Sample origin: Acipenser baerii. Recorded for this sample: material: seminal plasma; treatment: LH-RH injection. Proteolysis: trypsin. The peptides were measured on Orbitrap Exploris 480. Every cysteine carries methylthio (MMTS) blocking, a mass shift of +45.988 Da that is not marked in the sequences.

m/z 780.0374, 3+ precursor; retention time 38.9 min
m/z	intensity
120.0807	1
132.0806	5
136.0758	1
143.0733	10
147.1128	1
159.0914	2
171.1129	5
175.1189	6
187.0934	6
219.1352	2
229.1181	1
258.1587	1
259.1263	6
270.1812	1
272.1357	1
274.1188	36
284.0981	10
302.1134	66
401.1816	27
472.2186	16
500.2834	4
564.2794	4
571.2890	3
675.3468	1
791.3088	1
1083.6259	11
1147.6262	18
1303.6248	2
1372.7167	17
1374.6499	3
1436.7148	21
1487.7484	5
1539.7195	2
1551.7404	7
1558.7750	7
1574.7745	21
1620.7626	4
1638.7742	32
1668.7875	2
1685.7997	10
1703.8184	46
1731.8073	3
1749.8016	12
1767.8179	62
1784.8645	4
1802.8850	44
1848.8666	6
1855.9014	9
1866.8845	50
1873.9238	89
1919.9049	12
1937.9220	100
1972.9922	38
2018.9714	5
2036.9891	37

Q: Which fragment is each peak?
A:
  175.1189 y1 +R
  564.2794 y4 +ELM[Oxidation]
  1147.6262 y9
  675.3468 y11 2+ +SD
  1436.7148 y12 +S
  1551.7404 y13 +D
  1638.7742 y14 +S
  1767.8179 y15 +E
  1866.8845 y16 +V
  1937.9220 y17 +A
  2036.9891 y18 +V
  302.1134 b2 +DW
  401.1816 b3 +V
  472.2186 b4 +A
  571.2890 b5 +V
  500.2834 y4-CH4SO
  1083.6259 y9-CH4SO
  1372.7167 y12-CH4SO
  1487.7484 y13-CH4SO
  1574.7745 y14-CH4SO
  1620.7626 y14-H2O
  1703.8184 y15-CH4SO
  1749.8016 y15-H2O
  1802.8850 y16-CH4SO
  1848.8666 y16-H2O
  1873.9238 y17-CH4SO
  1919.9049 y17-H2O
  1972.9922 y18-CH4SO
  2018.9714 y18-H2O
  274.1188 a2
  171.1129 int(VA)
  229.1181 int(VE)
  270.1812 int(VAV)
  272.1357 int(RD)
  159.0914 imm W

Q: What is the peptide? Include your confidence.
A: DWVAVESDSSDALKRDELM[Oxidation]R
Confidence: almost certain, 99%

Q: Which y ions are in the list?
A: y1, y4, y9, y11, y12, y13, y14, y15, y16, y17 and y18.